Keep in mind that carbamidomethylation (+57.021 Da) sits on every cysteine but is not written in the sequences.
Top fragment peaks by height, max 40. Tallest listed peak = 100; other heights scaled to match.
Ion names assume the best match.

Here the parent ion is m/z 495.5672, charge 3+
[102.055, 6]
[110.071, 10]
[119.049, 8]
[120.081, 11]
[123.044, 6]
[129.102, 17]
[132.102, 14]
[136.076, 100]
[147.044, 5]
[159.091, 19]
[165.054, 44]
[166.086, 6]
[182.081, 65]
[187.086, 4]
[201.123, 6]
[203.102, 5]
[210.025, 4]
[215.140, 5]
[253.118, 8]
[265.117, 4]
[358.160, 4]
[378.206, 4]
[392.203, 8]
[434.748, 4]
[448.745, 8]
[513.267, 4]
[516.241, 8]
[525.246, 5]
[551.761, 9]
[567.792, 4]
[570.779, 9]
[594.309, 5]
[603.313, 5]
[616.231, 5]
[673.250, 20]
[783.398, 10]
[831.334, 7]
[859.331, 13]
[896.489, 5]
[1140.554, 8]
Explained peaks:
m/z 182.08: y1 +Y
m/z 783.40: b7
m/z 392.20: b7++
m/z 896.49: b8 +L
m/z 448.75: b8++
m/z 513.27: b9++ +E
m/z 1140.55: b10 +D
m/z 570.78: b10++
m/z 358.16: LED internal
m/z 102.06: imm. E
m/z 110.07: imm. H
m/z 136.08: imm. Y
Rank 1: KSTHSELLEDYY
Certainty: high, 90%
Next best: none close
Modified residues: none; Elemental formula: C66H97N15O24; Calculated mass: 1483.6831 Da; Intensity explained: 49%; Backbone bonds with an ion: 5 of 11; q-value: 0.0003; Order not fixed by the main ion series: K1-L7

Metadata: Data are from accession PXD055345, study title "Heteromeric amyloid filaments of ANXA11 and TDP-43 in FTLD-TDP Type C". The sample is from Homo sapiens. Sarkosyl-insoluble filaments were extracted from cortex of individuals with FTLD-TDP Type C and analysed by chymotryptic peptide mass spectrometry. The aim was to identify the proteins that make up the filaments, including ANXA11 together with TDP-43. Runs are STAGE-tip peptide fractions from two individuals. Recorded for this sample: material: prefrontal cortex, sarkosyl-insoluble filament extract; clinical group: FTLD-TDP type C; extract: sarkosyl-insoluble, chymotrypsin digest; fraction: 1. Proteins were subjected to digestion with chymotrypsin. The instrument in this experiment was Q Exactive Plus; ions were fragmented by HCD.